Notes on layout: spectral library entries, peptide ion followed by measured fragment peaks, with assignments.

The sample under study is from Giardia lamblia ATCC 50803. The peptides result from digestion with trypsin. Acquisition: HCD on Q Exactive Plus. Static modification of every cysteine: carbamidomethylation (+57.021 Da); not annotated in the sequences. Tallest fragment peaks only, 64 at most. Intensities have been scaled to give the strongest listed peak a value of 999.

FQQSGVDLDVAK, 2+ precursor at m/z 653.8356
101.071 108 imm. Q
120.081 999 imm. F
129.102 66 y1-H2O+
130.086 28 y1-NH3+
146.092 15
147.113 75 y1+
165.102 489
183.149 21
185.165 14
186.091 15
216.098 30 internal QS
218.150 110 y2+
239.114 23
240.098 34
242.081 51
248.139 40 a2+
257.124 39 internal QQ
259.107 175 b2-NH3+
272.124 15 internal GVD
276.134 497 b2+
293.162 26
317.218 91 y3+
327.129 14
327.166 35
344.146 36 internal DLD
355.162 33
359.157 17 internal SGVD
384.151 16
387.167 35 b3-NH3+
404.193 65 b3+
432.245 86 y4+
443.212 25 internal VDLD
469.206 19
470.188 47
483.223 17
500.236 17
507.267 91 y10-H2O++
514.251 14
545.329 133 y5+
546.783 19
562.781 19
569.260 17
571.296 92 y11-H2O++
583.275 22
587.268 38
636.317 30
645.320 19 precursor-NH3++
660.356 150 y6+
686.336 25
697.313 19
698.303 35
715.324 26
759.425 39 y7+
797.380 18
816.446 149 y8+
865.405 18
885.461 28 y9-H2O+
903.477 293 y9+
995.502 15
996.508 22
1013.527 78 y10-H2O+
1014.512 267 y10-NH3+
1031.536 180 y10+
1142.560 54
Estimated confidence: 99%

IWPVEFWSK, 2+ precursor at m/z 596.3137
84.045 38 imm. E-H2O
84.081 23 imm. K-NH3
86.097 659 imm. L/I
101.071 55
113.108 45
120.081 41 imm. F
129.102 31 y1-H2O+
130.065 38
130.086 18 y1-NH3+
132.081 99
136.076 56
141.102 999
147.113 44 y1+
159.092 185 imm. W
169.133 219 internal PV-CO
170.060 40
175.119 22
187.086 202
197.128 144 internal PV
199.181 21
216.097 16
216.134 10 y2-H2O+
225.123 17
227.154 31
234.145 71 y2+
244.094 17
251.102 153
272.175 477 a2+
279.096 16
300.170 298 b2+
326.171 146 internal PVE
334.154 23 internal FW
339.167 25
420.224 130 y3+
445.244 39
446.731 361 y7++
463.196 20 internal EFW
473.239 151 internal PVEF
560.269 16
563.366 23
567.293 115 y4+
615.327 18
631.324 63
659.319 95 internal PVEFW
678.311 33
696.335 220 y5+
745.392 21
746.349 50 internal PVEFWS
792.434 56
795.404 107 y6+
874.444 40 y7-H2O+
875.458 14
892.455 824 y7+
905.515 30
1078.536 10 y8+
Estimated confidence: 99%

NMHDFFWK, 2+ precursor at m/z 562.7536
84.045 115
84.081 329 imm. K-NH3
86.097 999
87.056 110 a1+
88.040 97 imm. D
101.071 77
102.055 104
104.053 192 imm. M
110.072 424 imm. H
120.081 308 imm. F
129.066 46
129.102 416 y1-H2O+
130.066 90
130.086 291 y1-NH3+
133.044 69
133.061 117
136.076 401
147.113 427 y1+
153.066 63
159.092 417 imm. W
169.133 46
170.092 298
173.129 69
175.119 111
179.049 125
182.081 57
183.149 61
185.165 48
187.087 49
187.144 46
193.097 44
197.128 48
199.180 111
201.123 250
211.145 46
215.138 62
218.096 153 a2+
229.118 239
253.094 85
270.650 167
333.191 159 y2+
342.203 53
365.140 68 b3-H2O+
383.148 56 b3+
400.162 44 internal HDF
440.211 290 y6++
480.264 50 y3+
498.175 70 b4+
505.732 65 y7++
510.724 129
521.256 44
547.228 99 internal HDFF
554.239 64 precursor-NH3++
625.312 46
627.330 94 y4+
645.246 79 b5+
658.361 73
668.326 95
742.354 124 y5+
781.416 51
792.309 93 b6+
796.469 58
879.414 171 y6+
894.495 88
Estimated confidence: 99%

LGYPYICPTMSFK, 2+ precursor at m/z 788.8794
120.081 111 imm. F
129.102 93 y1-H2O+
130.086 31 y1-NH3+
133.043 34 imm. C(cam)
136.076 999 imm. Y
143.118 31 a2+
147.113 72 y1+
171.113 57 b2+
175.119 40
201.123 31
203.066 23
229.118 32
233.128 334 internal YP-CO
234.128 34
235.144 21
240.098 29
249.159 127
261.123 356 internal YP
274.122 20 internal IC
276.168 38
277.154 95 y2-NH3+
278.153 24
289.155 23
294.181 44 y2+
297.120 25
303.177 62
328.186 27
334.176 43 b3+
342.201 24
374.207 99 internal PYI
381.214 56 y3+
382.211 34
418.208 21
431.230 26 b4+
491.253 22
506.244 25
512.251 31 y4+
534.237 61 internal PYIC
566.298 22 a5+
594.294 21 b5+
613.298 24 y5+
622.296 322 y10++
684.405 185
692.344 22 y6-H2O+
703.826 33 y11++
710.354 304 y6+
735.318 50
770.840 24
797.489 61
806.419 21
852.368 28 y7-H2O+
853.361 45 y7-NH3+
870.385 337 y7+
921.441 44
926.530 70
983.468 287 y8+
1034.521 22
1039.613 35
1126.648 38
1146.532 149 y9+
1243.583 275 y10+
1318.676 22
1469.628 22
1470.637 28
Estimated confidence: 99%

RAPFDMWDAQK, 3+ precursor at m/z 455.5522
101.071 136 imm. Q
102.055 47
104.053 493 imm. M
110.071 72
120.081 237 imm. F
129.102 235 y1-H2O+
130.065 71
130.086 105 y1-NH3+
131.082 37
132.081 31
133.061 90
136.076 107
147.113 182 y1+
149.105 37
157.109 38
157.133 33
159.077 46 internal DA-CO
159.091 492 imm. W
163.103 50 b3++
170.060 57
175.119 34
187.073 48 internal DA
187.084 46
187.144 192
199.180 71
200.102 48 internal AQ
201.123 60
215.138 43
219.080 34
227.175 34
228.146 246 b2+
229.119 57
229.154 107
237.134 41
240.133 43
244.092 60
244.165 35
257.160 53 y2-H2O+
258.145 105 y2-NH3+
263.138 126
275.171 75 y2+
285.087 35
290.132 43
302.113 68 internal WD
308.171 71 b3-NH3+
315.128 39 internal DAQ
315.648 129 y5-NH3++
325.198 54 b3+
341.219 64
346.209 169 y3+
360.155 44 internal PFD
407.239 89
444.208 39 y4-NH3+
444.270 77 a4+
461.235 367 y4+
472.267 170 b4+
515.309 62
570.263 36 b5-NH3+
587.293 999 b5+
612.326 80
630.287 40 y5-NH3+
647.314 335 y5+
718.335 235 b6+
778.355 71 y6+
Estimated confidence: 99%